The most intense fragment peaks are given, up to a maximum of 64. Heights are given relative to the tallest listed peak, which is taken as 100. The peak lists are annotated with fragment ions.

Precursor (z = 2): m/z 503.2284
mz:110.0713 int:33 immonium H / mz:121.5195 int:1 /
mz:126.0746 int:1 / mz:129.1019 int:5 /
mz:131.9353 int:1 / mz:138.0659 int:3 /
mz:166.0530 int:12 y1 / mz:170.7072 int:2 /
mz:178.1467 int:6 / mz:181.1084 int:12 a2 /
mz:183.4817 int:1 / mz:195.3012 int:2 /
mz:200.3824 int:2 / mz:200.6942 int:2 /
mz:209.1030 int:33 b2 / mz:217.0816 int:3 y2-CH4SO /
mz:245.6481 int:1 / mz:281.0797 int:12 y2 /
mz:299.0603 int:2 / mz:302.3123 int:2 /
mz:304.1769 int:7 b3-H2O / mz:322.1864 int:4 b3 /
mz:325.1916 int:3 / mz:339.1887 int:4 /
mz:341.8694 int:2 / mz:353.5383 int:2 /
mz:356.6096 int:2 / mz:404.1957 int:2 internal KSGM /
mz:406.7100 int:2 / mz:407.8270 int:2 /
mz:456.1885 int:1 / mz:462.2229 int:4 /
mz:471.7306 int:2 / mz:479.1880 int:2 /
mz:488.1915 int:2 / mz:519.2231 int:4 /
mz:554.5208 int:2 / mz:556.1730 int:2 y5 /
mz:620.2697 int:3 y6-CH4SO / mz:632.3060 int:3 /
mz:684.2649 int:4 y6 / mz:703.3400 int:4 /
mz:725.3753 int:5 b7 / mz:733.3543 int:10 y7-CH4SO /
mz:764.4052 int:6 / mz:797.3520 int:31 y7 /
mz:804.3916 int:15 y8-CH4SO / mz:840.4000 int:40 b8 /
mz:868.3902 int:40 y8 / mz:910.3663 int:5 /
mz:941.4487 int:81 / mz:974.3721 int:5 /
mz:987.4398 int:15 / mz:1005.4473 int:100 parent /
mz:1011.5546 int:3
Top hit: HAIKSGMDM(+15.99)
Assignment confidence: 99%
Modified residues: oxidation on M9
Elemental formula: C40H68N12O14S2
Mass error: +0.3 ppm
Matched intensity: 66%
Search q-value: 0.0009
Protein's organism: Homo sapiens
Residues the ladder does not order: S5-M7

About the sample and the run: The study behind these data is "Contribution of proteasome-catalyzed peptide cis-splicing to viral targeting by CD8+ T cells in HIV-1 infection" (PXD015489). The sample under study is from Homo sapiens. No digest: the peptides were measured without adding a protease. Recorded on Orbitrap Fusion Lumos.